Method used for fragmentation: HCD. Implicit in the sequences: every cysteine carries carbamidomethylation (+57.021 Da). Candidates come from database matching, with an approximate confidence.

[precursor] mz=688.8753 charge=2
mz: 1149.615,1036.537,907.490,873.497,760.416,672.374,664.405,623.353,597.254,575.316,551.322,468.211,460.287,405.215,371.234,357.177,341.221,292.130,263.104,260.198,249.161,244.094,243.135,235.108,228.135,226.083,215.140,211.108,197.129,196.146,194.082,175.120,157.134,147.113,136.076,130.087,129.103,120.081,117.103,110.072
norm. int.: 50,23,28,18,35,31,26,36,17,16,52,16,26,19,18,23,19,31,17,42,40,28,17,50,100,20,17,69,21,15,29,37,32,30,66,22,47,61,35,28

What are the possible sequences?
VQLENEIYQIK
P(correct): 99%
Not ruled out: none close

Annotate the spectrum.
147.113 is y1, 260.198 is y2, 551.322 is y4, 664.405 is y5, 907.490 is y7, 1036.537 is y8, 1149.615 is y9, 575.316 is y9(2+), 228.135 is b2, 341.221 is b3, 129.103 is y1-H2O, 130.087 is y1-NH3, 371.234 is y3-NH3, 211.108 is b2-NH3, 215.140 is LE-CO internal, 226.083 is EN-H2O internal, 243.135 is LE internal, 244.094 is EN internal, 292.130 is YQ internal, 357.177 is LEN internal, 405.215 is IYQ internal, 136.076 is imm Y